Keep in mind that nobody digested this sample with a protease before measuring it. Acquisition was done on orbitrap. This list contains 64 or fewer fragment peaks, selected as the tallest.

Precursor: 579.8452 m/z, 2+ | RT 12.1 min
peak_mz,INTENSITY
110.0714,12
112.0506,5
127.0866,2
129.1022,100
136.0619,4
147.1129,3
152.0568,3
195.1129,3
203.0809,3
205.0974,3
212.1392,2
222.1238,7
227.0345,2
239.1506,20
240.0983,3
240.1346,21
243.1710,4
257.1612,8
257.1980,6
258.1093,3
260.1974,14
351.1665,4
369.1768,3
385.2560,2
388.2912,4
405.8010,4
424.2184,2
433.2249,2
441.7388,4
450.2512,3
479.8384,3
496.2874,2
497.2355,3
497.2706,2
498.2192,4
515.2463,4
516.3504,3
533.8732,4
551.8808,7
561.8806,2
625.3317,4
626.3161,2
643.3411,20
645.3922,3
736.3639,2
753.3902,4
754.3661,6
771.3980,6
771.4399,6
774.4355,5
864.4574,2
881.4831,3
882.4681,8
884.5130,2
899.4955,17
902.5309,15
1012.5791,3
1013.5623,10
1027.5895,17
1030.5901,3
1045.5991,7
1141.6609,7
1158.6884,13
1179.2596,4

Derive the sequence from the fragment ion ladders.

Precursor neutral mass is 1157.676 Da (m/z 579.8452, charge state 2+).

Starting from water plus a proton (19.018), the y series reads from the C-terminus:
y2 260.1974: +241.1796 = tentatively K + L/I, order unknown
y3 388.2912: +128.0938 = K
y4 516.3504: +128.0592 = Q
y5 645.3922: +129.0418 = E
y6 774.4355: +129.0433 = E
y7 902.5309: +128.0954 = K
y8 1030.5901: +128.0592 = Q
From: last y ion; to: whole peptide (MH+); difference: 128.09 = K

b ladder from the N-terminus, baseline proton = 1.007:
b2 257.1612: +256.1539 = tentatively K + Q, order unknown
b3 385.2560: +128.0948 = K
b5 643.3411: +258.0851 = a mass that would fit E + E
b6 771.3980: +128.0569 = Q
b7 899.4955: +128.0975 = K
b8 1027.5895: +128.0940 = K
Last b -> MH+ - H2O (whole peptide): 113.08 = L/I

The matched sequence, KQKEEQKKL, has a theoretical mass of 1157.677 Da. The ladders do not distinguish L from I.

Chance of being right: 0.99
Peak annotations:
y2	260.1974
y3	388.2912
y4	516.3504
y5	645.3922
y6	774.4355
y7	902.5309
y8	1030.5901
b2	257.1612
b3	385.2560
b5	643.3411
b6	771.3980
b7	899.4955
b7++	450.2512
b8	1027.5895
y2-NH3	243.1710
y7-H2O	884.5130
y8-H2O	1012.5791
y8-NH3	1013.5623
b2-H2O	239.1506
b2-NH3	240.1346
b4-H2O	496.2874
b4-NH3	497.2706
b5-H2O	625.3317
b5-NH3	626.3161
b6-H2O	753.3902
b6-NH3	754.3661
b7-H2O	881.4831
b7-NH3	882.4681
b7-NH3++	441.7388
prec	1158.6884
internal EQ-H2O	240.0983
internal KK	257.1980
internal EQ	258.1093
internal QKEE	515.2463